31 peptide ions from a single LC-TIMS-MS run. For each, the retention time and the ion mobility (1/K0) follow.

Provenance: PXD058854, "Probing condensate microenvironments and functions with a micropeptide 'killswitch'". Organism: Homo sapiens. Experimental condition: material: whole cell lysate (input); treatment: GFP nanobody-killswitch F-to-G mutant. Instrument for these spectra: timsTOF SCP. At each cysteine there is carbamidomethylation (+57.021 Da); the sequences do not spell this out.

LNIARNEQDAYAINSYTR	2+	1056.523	30.1	1.209
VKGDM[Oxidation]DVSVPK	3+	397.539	14.7	0.758
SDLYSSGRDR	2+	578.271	11.9	0.914
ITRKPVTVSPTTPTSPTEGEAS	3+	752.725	21.4	0.917
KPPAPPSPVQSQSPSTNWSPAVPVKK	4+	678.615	30.2	0.929
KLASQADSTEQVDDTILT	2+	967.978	31.6	1.169
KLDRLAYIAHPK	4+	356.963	20.3	0.718
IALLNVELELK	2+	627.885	51.9	0.978
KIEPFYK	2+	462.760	20.7	0.838
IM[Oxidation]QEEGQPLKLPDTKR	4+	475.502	23.3	0.754
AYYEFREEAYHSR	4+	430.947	21.7	0.759
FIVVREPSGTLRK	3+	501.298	24.8	0.812
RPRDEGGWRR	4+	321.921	10.8	0.656
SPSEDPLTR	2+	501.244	17.5	0.820
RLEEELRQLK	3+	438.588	22.2	0.762
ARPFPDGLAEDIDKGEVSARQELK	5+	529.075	39.1	0.850
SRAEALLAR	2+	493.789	17.7	0.850
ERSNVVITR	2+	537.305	13.5	0.860
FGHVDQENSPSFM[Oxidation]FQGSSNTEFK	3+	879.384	34.4	0.959
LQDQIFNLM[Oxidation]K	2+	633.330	36.4	0.931
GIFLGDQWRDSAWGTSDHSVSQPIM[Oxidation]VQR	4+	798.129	42.8	1.015
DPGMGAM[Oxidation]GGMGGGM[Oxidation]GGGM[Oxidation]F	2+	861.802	29.8	1.056
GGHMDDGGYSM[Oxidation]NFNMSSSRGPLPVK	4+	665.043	31.4	0.914
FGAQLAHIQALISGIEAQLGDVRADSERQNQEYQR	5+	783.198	61.5	1.054
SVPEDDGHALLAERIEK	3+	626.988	27.7	0.919
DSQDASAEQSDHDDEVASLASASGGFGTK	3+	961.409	33.3	1.209
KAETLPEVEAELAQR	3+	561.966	35.1	0.857
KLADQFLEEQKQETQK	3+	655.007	24.1	0.906
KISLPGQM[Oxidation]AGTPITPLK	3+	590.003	39.9	0.846
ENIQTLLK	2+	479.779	31.8	0.832
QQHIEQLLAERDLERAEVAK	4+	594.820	31.6	0.917